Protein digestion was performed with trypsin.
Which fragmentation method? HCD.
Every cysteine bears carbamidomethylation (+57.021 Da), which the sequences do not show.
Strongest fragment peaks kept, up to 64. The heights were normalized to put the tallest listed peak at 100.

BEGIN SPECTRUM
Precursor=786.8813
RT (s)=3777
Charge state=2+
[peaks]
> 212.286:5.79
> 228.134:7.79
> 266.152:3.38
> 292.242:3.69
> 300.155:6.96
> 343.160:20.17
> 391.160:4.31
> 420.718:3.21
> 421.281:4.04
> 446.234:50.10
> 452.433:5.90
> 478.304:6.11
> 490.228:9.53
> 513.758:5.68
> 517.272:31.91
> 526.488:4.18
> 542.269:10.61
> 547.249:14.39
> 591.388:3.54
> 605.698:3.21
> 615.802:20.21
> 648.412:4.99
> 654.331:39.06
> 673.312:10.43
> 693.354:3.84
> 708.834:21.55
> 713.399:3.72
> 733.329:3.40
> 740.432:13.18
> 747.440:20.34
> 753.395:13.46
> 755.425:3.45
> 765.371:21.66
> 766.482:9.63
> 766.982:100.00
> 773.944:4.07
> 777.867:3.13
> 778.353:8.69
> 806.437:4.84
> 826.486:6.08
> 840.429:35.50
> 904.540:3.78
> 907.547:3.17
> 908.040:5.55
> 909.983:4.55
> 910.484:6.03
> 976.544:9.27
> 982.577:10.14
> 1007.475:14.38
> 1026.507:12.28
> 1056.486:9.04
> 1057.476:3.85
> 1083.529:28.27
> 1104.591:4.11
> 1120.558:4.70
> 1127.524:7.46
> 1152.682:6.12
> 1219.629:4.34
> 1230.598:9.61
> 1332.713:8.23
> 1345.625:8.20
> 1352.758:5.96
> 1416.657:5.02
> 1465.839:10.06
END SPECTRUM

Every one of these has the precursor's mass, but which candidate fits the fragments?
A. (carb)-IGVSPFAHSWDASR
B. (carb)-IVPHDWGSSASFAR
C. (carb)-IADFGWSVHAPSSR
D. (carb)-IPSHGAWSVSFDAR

C fits best. The b and y ion matches total 2 for A, 3 for B, 23 for C and 2 for D.

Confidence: 0.99
Identified fragments: 446.23 -> y(4)+; 517.27 -> y(5)+; 654.33 -> y(6)+; 753.40 -> y(7)+; 840.43 -> y(8)+; 420.72 -> y(8)++; 1026.51 -> y(9)+; 513.76 -> y(9)++; 1083.53 -> y(10)+; 542.27 -> y(10)++; 1230.60 -> y(11)+; 615.80 -> y(11)++; 1345.63 -> y(12)+; 673.31 -> y(12)++; 1416.66 -> y(13)+; 708.83 -> y(13)++; 228.13 -> b(2)+; 343.16 -> b(3)+; 490.23 -> b(4)+; 547.25 -> b(5)+; 733.33 -> b(6)+; 1056.49 -> b(9)+; 1127.52 -> b(10)+; 777.87 -> p-H2O++; 391.16 -> ADFG internal